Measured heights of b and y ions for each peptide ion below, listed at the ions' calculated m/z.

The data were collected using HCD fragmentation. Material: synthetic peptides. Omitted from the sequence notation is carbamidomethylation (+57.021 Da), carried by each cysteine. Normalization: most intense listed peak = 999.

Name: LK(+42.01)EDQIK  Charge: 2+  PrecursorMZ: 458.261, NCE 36
147.113 629 y1
260.197 500 y2
284.197 729 b2
388.255 280 y3
401.719 180 y6²⁺
413.239 170 b3
503.282 519 y4
528.266 100 b4
632.325 999 y5
656.325 130 b5
802.430 789 y6

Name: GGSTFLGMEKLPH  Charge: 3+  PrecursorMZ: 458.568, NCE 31
115.050 280 b2
156.077 869 y1
202.082 160 b3
247.658 50 y4²⁺
253.130 899 y2
312.179 40 y5²⁺
366.214 210 y3
377.699 140 y6²⁺
406.210 769 y7²⁺
462.752 999 y8²⁺
494.309 210 y4
536.286 889 y9²⁺
561.287 20 b11²⁺
586.810 220 y10²⁺
623.351 230 y5
630.326 80 y11²⁺
754.392 80 y6
811.413 519 y7
924.497 160 y8
1071.566 10 y9

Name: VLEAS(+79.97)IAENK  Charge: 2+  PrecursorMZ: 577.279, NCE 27
147.113 340 y1
213.160 999 b2
261.156 210 y2
342.202 110 b3
461.235 280 y4
527.744 180 y9²⁺
741.318 160 y6
812.355 220 y7
941.398 400 y8
1054.482 170 y9

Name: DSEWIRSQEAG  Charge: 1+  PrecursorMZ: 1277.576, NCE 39
203.066 282 b2
332.109 999 b3
518.188 611 b4
631.272 153 b5
647.311 176 y6
787.373 129 b6
946.474 353 y8
1162.549 646 y10

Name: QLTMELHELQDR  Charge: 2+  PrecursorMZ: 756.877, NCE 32
175.119 841 y1
242.150 736 b2
290.146 66 y2
343.198 79 b3
399.199 237 y6²⁺
418.204 79 y3
455.741 53 y7²⁺
531.289 421 y4
585.782 92 y9²⁺
636.306 210 y10²⁺
660.331 539 y5
797.390 999 y6
910.474 697 y7
1039.517 486 y8
1170.557 329 y9
1271.605 697 y10

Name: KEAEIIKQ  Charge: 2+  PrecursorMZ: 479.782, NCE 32
147.076 999 y1
258.145 175 b2
275.171 648 y2
329.182 54 b3
388.255 135 y3
458.225 108 b4
501.340 40 y4
571.309 445 b5
630.382 67 y5
684.393 526 b6
701.419 256 y6
812.488 202 b7
830.462 297 y7

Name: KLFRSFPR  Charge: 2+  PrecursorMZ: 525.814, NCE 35
175.119 999 y1
242.186 77 b2
272.172 173 y2
331.690 19 y5²⁺
390.232 19 b6²⁺
405.224 77 y6²⁺
419.240 77 y3
461.767 115 y7²⁺
506.272 307 y4
545.356 77 b4
632.388 38 b5
662.373 38 y5
779.456 134 b6
876.509 96 b7

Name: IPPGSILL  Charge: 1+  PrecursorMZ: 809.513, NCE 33
211.144 160 b2
245.186 10 y2
365.218 20 b4
452.250 210 b5
565.334 280 b6
599.376 130 y6
678.419 130 b7
696.429 999 y7

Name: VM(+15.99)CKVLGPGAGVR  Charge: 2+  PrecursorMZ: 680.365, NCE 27
175.119 150 y1
247.111 210 b2
331.209 70 y3
407.142 190 b3
459.267 30 y5
477.298 40 y10²⁺
535.237 160 b4
556.320 290 y6
557.313 549 y11²⁺
613.342 999 y7
630.831 310 y12²⁺
634.305 360 b5
726.426 939 y8
747.389 260 b6
804.411 110 b7
825.494 679 y9
953.589 210 y10
1113.620 430 y11